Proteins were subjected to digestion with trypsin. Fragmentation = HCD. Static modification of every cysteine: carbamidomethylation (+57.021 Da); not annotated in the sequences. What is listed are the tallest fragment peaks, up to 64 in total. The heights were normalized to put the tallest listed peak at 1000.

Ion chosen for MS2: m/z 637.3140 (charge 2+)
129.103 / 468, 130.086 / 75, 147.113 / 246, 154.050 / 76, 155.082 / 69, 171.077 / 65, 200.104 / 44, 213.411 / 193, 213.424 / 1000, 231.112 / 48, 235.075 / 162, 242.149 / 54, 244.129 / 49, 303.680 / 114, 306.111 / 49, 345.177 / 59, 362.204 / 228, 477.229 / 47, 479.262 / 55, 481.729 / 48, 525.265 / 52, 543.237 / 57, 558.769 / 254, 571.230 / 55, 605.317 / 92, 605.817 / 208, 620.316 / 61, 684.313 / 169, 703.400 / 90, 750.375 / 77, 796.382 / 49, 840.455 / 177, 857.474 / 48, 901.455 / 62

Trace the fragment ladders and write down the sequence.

With m/z 637.3140 and charge 2+, the precursor has a neutral mass of 1272.613 Da.

y series, C-terminal residue first, counted from water plus a proton (19.018):
y1 147.113: +128.095 = K
y3 362.204: +215.091 = a gap that could be N + T, or Q + S
y4 477.229: +115.025 = D
y6 703.400: +226.171 = maybe L/I + L/I
y7 840.455: +137.055 = H
From the last y ion up to MH+: 433.17 = an unassigned stretch

b series, reading in from the N-terminus, initial value a proton (1.007):
b2 235.075: +234.068 = a gap that could be M(+15.99) + S
b3 306.111: +71.036 = A
b5 571.230: +265.119 = a gap that could be H + Q
b6 684.313: +113.083 = L/I

Given the precursor mass, the b ion at 306.111 and the y ion at 840.455 break bonds that are 128.06 apart: Q
Given the precursor mass, the b ion at 684.313 and the y ion at 477.229 break bonds that are 113.09 apart: L/I

The steps fix <234.068>AQHLLD<215.091>K, where a mass stands for residues that they leave open. Any L could be I.

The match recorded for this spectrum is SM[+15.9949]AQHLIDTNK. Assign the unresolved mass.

- SM[+15.9949]: calculated 234.067, observed 234.068
- TN: calculated 215.091, observed 215.091
Peptide mass: 1272.613 Da (calculated).

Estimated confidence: 99%
Annotation: 129.103 [y1-H2O]; 147.113 [y1]; 362.204 [y3]; 840.455 [y7]; 684.313 [b6]; 235.075 [b2]; 605.317 [parent-CH4SO++]; 703.400 [y6]; 130.086 [y1-NH3]; 171.077 [b2-CH4SO]; 620.316 [b6-CH4SO]; 345.177 [y3-NH3]; 543.237 [a5]; 571.230 [b5]; 479.262 [int HLID]; 244.129 [y2-NH3]; 306.111 [b3]; 477.229 [y4]